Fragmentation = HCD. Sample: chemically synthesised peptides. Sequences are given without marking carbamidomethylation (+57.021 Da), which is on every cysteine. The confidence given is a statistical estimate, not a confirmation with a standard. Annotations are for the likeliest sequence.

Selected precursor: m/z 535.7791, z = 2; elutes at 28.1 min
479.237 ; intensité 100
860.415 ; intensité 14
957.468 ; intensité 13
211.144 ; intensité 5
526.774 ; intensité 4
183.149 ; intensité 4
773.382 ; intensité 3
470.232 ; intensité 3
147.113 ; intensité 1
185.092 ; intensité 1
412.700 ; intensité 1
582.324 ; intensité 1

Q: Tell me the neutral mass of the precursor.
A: Neutral mass: 1069.544 Da; formula: (m/z − 1.00728) × 2.

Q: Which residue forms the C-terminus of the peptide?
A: Residue: lysine (K).

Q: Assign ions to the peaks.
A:
479.237 y8++
860.415 y7
957.468 y8
211.144 b2
526.774 p-H2O++
183.149 a2
773.382 y6
470.232 y8-H2O++
147.113 y1
185.092 int. PS

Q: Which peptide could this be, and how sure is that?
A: {"IPSSTQFYK": "high, 99%"}